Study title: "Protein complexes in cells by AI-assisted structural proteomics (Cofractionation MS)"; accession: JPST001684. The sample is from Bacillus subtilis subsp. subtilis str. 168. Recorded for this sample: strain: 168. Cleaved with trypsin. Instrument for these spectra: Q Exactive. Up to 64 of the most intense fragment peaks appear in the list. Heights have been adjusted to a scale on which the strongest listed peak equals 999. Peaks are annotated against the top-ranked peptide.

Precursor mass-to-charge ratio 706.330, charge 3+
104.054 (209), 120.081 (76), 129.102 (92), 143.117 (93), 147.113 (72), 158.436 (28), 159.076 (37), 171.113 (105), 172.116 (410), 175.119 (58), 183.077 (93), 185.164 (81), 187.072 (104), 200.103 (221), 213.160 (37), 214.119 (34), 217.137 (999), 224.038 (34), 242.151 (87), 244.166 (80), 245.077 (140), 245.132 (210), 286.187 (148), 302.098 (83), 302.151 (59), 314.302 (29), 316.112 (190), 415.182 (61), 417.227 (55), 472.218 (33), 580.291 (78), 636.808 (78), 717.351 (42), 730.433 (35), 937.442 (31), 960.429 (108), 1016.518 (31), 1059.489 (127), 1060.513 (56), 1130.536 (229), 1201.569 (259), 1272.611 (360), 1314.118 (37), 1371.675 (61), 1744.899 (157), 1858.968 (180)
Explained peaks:
- y2, 286.187
- y3, 417.227
- y4, 580.291
- y5, 717.351
- y7, 960.429
- y8, 1059.489
- y9, 1130.536
- y10, 1201.569
- y11, 1272.611
- y11²⁺, 636.808
- y12, 1371.675
- b2, 245.132
- b3, 302.151
- y6-NH3²⁺, 415.182
- a2, 217.137
- internal LG-CO, 143.117
- internal GE-CO, 159.076
- internal LG, 171.113
- internal GE, 187.072
- internal VN, 214.119
- internal AVA, 242.151
- internal ED, 245.077
- internal GED, 302.098
- internal DEA, 316.112
- imm(M), 104.054
Interpretation: MLGEDEAVAAAVNEHYMPR[Methyl], medium, 75%
Neutral mass: 2115.968 Da